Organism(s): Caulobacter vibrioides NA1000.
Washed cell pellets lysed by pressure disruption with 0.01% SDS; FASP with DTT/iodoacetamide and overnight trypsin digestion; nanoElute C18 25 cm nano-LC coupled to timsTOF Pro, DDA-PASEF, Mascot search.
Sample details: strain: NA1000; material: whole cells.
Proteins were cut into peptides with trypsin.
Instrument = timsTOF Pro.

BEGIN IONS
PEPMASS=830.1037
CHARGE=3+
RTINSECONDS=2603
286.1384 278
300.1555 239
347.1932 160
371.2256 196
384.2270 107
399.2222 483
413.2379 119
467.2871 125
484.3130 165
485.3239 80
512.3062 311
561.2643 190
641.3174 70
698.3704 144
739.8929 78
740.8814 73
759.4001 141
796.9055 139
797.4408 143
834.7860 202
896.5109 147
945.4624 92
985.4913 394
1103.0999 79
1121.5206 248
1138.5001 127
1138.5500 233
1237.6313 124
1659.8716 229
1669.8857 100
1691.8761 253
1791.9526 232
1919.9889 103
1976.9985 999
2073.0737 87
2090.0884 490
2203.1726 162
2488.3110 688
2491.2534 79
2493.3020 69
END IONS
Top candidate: not identified
Observed mass: 2487.289 Da